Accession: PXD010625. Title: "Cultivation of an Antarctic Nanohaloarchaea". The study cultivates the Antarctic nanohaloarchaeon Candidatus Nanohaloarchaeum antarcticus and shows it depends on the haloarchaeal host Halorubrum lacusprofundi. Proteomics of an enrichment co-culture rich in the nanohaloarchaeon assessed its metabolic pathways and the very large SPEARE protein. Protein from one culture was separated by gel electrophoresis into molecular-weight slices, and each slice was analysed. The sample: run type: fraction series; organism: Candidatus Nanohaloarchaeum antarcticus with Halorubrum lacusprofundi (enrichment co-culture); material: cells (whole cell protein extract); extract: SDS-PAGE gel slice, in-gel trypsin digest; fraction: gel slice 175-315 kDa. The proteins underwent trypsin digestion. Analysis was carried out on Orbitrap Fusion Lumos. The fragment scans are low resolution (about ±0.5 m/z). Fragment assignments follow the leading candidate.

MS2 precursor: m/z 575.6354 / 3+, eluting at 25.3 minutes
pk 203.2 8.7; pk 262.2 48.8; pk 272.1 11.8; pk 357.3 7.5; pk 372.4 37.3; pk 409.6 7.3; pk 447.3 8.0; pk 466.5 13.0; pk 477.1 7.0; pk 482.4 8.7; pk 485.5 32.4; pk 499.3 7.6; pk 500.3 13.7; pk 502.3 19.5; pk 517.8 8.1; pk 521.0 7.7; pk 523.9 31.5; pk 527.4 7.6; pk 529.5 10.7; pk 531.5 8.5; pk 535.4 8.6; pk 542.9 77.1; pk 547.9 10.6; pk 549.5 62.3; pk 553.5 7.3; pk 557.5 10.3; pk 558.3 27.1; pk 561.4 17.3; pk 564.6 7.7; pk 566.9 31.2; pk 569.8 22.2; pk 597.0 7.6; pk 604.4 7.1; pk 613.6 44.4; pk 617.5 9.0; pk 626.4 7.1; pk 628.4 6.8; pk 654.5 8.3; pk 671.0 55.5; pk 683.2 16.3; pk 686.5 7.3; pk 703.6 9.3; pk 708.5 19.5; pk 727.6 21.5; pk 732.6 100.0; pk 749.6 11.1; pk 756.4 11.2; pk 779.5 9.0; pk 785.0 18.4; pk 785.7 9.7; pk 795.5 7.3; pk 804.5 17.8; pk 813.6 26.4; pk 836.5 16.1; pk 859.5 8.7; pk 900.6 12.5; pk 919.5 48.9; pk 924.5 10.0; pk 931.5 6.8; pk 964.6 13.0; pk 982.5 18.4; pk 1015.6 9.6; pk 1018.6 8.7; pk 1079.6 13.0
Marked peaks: 262.2: y2+, 272.1: b3+, 357.3: a4+, 372.4: y6++, 409.6: y11+++, 485.5: y8++ or y13+++, 500.3: b5+, 517.8: b15+++ or y14-H2O+++, 521.0: y9++, 523.9: y14+++, 542.9: y15+++, 549.5: y10++, 569.8: precursor-H2O+++, 604.4: y11-H2O++, 613.6: y11++, 617.5: b12-H2O++, 626.4: b12++, 628.4: b6+, 671.0: y12++, 727.6: y13++, 732.6: b14++, 756.4: b8+, 785.0: y14++, 813.6: y15++, 982.5: b10+
Rank 1: VGDLDKGAPELRPDSR, very high
Modifications: none; Intensity explained: 59%; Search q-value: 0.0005; Precursor neutral mass: 1723.884 Da